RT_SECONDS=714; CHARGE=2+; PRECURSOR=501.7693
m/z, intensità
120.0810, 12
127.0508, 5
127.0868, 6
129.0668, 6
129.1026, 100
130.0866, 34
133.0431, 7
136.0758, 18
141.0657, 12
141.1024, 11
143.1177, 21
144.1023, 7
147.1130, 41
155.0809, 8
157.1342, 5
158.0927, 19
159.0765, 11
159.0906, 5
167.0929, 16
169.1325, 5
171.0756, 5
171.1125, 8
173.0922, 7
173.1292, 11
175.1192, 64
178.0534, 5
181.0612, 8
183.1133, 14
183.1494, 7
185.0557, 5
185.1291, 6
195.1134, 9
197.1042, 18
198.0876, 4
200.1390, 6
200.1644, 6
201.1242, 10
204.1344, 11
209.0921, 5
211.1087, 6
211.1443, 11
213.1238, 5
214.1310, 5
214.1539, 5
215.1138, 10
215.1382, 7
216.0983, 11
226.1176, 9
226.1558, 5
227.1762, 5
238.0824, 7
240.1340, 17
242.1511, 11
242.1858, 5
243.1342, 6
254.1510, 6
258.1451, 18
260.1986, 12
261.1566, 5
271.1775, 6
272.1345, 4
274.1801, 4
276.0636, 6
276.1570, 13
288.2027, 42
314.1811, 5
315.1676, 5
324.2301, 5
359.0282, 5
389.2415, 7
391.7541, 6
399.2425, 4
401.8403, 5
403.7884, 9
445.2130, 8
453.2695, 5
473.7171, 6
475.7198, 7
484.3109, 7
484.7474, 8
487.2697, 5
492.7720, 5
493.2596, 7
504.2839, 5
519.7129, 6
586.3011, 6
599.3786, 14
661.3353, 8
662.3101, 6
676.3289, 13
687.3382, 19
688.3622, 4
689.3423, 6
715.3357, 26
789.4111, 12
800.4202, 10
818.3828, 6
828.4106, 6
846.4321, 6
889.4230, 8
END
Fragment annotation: {"175.1192": "y1 +R", "288.2027": "y2 +L", "504.2839": "y4 +SE", "676.3289": "y5 +D(cam)", "789.4111": "y6 +L", "214.1310": "b2 +GR", "586.3011": "b5 +LD(cam)S", "715.3357": "b6 +E", "828.4106": "b7 +L", "158.0927": "y1-NH3", "271.1775": "y2-NH3", "399.2425": "y3-H2O", "197.1042": "b2-NH3", "687.3382": "a6", "492.7720": "precursor-H2O++", "493.2596": "precursor-NH3++"}
Peptide call: GRLD(cam)SELR (85%) or GRLDSE(cam)LR (5%)
Same sequence; the site is what is uncertain.
Formula: C40H71N15O15
Calculated mass: 1001.5254 Da
Share of listed intensity explained: 24%
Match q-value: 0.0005
Precursor neutral mass: 1001.524 Da
Stretches of unproven order: G1-R2

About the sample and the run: organism=Megalocytivirus sp. Genome sequencing and label-free proteomics of a megalocytivirus strain isolated from large yellow croaker, aimed at cataloguing the viral proteins. One run analyses the supernatant of virus-infected MFF-1 cells and one analyses sucrose-gradient purified virions. Sample details: strain: FD201807; material: supernatant of virus-infected cells; genome: OQ475017. The peptides result from digestion with trypsin. The mass spectrometer used was Q Exactive HF, with HCD as the fragmentation method.